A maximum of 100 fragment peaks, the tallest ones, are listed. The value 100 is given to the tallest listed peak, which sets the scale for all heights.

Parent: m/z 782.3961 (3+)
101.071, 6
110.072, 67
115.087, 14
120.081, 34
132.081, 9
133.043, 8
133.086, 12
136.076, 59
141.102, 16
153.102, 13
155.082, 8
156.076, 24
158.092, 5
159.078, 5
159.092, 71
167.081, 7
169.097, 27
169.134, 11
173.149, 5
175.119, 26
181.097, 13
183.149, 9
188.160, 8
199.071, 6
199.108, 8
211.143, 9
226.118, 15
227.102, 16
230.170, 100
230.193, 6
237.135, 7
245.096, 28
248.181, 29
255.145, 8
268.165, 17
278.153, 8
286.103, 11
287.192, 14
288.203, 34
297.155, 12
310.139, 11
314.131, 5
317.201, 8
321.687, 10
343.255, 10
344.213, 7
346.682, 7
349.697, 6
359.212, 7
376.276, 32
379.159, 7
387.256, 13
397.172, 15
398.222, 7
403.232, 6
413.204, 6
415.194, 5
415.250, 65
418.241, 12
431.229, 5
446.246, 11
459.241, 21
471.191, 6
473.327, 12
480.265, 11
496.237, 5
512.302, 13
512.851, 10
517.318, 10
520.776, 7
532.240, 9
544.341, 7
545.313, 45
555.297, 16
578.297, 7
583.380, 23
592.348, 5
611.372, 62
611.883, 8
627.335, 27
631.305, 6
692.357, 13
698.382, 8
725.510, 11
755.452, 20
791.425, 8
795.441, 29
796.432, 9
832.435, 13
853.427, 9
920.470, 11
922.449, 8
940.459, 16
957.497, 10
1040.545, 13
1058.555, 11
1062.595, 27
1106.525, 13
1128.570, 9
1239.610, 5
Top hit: [TMT6plex]-SYFPESWLWEVHHVSGR
ID confidence: almost certain, 99%
Modifications: a TMT 6/10/11-plex tag on the N-terminus
Backbone bonds with an ion: 12 of 16
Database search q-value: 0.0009
Neutral mass: 2344.166 Da
Residues whose order the peaks leave open: P4-E5, W7-L8, V14-G16
Fragment matches: intact tag 230.17 | Imm-W 159.09 | Imm-H 110.07 | Imm-Y 136.08 | Imm-F 120.08 | b3 627.34 | y1 175.12 | y5 555.30 | b6 940.46 | y6 692.36 | y4 418.24 | b2 480.27 | y8 920.47 | b5 853.43 | b1 317.20 | b6-H2O 922.45 | y5^2 278.15 | y7 791.43 | y6^2 346.68 | b8 1239.61 | y1-NH3 158.09 | int. WEV 415.19

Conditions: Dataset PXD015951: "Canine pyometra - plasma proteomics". The sample under study is from Canis lupus familiaris. Sample details: material: blood plasma. enzyme=trypsin. Instrument | Q Exactive Plus.